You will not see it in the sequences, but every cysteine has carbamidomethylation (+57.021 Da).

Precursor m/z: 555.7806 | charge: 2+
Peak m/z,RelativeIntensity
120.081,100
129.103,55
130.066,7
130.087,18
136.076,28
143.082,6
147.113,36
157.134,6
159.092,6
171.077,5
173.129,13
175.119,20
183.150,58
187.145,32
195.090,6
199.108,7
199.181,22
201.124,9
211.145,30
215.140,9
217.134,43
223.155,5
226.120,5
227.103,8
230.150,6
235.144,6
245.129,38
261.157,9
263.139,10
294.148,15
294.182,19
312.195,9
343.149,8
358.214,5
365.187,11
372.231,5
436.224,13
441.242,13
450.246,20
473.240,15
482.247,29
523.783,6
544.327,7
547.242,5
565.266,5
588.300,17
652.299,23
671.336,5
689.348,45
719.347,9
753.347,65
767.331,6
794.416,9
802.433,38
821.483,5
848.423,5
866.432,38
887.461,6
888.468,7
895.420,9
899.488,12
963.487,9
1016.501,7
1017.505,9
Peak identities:
* 120.08 = immonium F
* 129.10 = y1-H2O+
* 130.09 = y1-NH3+
* 143.08 = internal AA
* 147.11 = y1+
* 183.15 = internal PL-CO
* 187.15 = internal LT-CO
* 211.15 = internal PL
* 215.14 = internal LT
* 217.13 = a2+
* 230.15 = y2-CH4SO+
* 245.13 = b2+
* 294.15 = y2+
* 294.18 = internal PLT-H2O
* 312.20 = internal PLT
* 358.21 = b3+
* 365.19 = y3+
* 436.22 = y4+
* 450.25 = y9-CH4SO++
* 473.24 = y9-H2O++
* 482.25 = y9++
* 523.78 = precursor-CH4SO++
* 565.27 = y5+
* 588.30 = y6-CH4SO+
* 652.30 = y6+
* 689.35 = y7-CH4SO+
* 753.35 = y7+
* 802.43 = y8-CH4SO+
* 848.42 = y8-H2O+
* 866.43 = y8+
* 899.49 = y9-CH4SO+
* 963.49 = y9+
Assignment: FPLTSEAAM(+15.99)K (99%)
Mods: oxidation on M9
Theoretical neutral mass: 1109.5427 Da
Cleavages seen: 9 of 9
From protein: Ribosomal protein L23A (RpL23A, Q5UAR5)
Protein positions: 275-284
Species: Bombyx mori

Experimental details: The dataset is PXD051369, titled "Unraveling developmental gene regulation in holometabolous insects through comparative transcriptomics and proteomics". The analysed material came from Bombyx mori. Protease used: trypsin. Fragmentation: HCD; instrument: Orbitrap Exploris 480.